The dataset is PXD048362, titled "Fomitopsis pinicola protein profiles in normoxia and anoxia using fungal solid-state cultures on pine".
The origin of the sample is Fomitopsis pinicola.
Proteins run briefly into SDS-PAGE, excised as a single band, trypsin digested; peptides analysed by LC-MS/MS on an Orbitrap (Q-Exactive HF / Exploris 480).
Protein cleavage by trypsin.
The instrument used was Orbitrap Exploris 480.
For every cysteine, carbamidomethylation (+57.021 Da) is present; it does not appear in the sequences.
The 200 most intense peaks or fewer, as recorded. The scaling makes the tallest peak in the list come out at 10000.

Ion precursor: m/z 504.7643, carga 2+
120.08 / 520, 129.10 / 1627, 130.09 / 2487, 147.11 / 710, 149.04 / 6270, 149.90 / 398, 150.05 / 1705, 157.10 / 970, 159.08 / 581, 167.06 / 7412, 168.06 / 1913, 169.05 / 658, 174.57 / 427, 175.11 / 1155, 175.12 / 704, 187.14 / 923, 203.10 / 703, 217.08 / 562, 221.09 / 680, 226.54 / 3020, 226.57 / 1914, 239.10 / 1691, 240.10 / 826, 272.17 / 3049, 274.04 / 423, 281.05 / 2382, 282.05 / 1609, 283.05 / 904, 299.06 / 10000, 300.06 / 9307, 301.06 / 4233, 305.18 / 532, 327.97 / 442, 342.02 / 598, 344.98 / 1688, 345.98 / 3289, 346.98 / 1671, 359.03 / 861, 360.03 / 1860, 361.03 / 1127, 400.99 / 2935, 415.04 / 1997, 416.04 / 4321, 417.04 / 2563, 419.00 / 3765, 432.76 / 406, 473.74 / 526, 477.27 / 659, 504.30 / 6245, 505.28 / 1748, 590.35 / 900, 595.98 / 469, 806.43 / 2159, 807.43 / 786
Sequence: TTSEITASAK
Reliability: 0.90
Alternatives: none in contention
Modifications: none
Chemical formula: C41H73N11O18
Precursor error: +0.5 ppm
Backbone bonds with an ion: 5 of 9
Protein: Sacsin/Nov domain-containing protein (FOMPIDRAFT_1154498, S8ELB9)
Protein positions: 1269-1278
Marked peaks: {"130.09": "y1-NH3", "806.43": "y8", "129.10": "y1-H2O", "175.11": "a2", "590.35": "y6", "807.43": "y8 13C", "147.11": "y1", "203.10": "b2", "477.27": "y5", "305.18": "y3"}